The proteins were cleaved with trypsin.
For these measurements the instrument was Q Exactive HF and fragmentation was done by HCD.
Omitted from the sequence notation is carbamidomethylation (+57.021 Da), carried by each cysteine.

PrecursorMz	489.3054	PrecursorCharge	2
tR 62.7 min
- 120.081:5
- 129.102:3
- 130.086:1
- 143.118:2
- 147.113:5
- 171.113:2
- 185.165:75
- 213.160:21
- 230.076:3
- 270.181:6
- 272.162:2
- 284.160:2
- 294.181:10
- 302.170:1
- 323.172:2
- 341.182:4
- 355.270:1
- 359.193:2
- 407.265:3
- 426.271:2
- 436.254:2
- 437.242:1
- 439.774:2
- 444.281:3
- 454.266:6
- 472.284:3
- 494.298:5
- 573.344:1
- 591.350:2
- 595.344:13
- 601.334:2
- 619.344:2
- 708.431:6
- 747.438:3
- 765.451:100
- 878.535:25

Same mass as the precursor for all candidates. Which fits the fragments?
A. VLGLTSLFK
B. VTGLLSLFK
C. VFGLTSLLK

Candidate A: VLGLTSLFK.

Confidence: confident, 99%
Fragment annotation: 120.081 (immonium F), 129.102 (y1-H2O), 130.086 (y1-NH3), 143.118 (internal LG-CO), 147.113 (y1), 171.113 (internal LG), 185.165 (a2), 213.160 (b2), 270.181 (b3), 272.162 (internal GLT), 284.160 (internal LTS-H2O), 294.181 (y2), 302.170 (internal LTS), 359.193 (internal GLTS), 407.265 (y3), 439.774 (y8^2+), 494.298 (y4), 595.344 (y5), 708.431 (y6), 747.438 (y7-H2O), 765.451 (y7), 878.535 (y8)